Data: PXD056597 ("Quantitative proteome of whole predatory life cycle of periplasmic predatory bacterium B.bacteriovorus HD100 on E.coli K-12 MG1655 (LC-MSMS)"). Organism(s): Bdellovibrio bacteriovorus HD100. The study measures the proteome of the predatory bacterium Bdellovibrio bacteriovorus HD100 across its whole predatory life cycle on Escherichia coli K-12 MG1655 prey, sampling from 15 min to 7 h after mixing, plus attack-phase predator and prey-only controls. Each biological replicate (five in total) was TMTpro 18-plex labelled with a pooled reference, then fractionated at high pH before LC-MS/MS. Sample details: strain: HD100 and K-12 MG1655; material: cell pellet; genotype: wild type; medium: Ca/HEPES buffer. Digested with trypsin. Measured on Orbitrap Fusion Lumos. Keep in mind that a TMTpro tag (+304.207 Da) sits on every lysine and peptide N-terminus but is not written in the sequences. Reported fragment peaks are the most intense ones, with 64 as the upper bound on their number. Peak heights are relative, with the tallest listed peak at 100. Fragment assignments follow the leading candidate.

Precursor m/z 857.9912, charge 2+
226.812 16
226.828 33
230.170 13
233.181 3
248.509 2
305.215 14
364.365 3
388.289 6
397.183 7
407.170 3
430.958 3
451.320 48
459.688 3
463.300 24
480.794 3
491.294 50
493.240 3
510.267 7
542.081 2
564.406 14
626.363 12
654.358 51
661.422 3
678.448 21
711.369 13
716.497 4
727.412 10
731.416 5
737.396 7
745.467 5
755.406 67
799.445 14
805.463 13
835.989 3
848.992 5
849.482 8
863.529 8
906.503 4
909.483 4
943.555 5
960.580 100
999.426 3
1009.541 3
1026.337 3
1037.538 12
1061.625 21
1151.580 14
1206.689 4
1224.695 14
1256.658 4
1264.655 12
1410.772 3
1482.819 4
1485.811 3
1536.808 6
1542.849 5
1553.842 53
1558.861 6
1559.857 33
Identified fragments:
  960.580 y6
  755.406 b3
  654.358 b2
  491.294 b1
  451.320 y1
  463.300 a1
  1061.625 y7
  678.448 y3
  564.406 y2
  1224.695 y8
  1151.580 b7
  305.215 cleaved tag
  1037.538 b6
  626.363 a2
  1264.655 b8
  727.412 a3
  849.482 p-NH3^2
  863.529 y5
  737.396 b3-H2O
  397.183 int. PGQN
  510.267 int. PGQNI
  848.992 p-H2O^2
  943.555 y6-NH3
  909.483 b5
  1206.689 y8-H2O
  1009.541 a6
  480.794 y6^2
  661.422 y3-NH3
Candidate: WYTPGQNIK
Match probability: 0.99
Theoretical neutral mass: 1713.9699 Da
Precursor mass error: -1.2 ppm
Explained intensity: 67%
Cleavages seen: 8 of 8
Protein match: SH3b domain-containing protein (Bd0886, Q6MPG8)
Precursor neutral mass: 1713.968 Da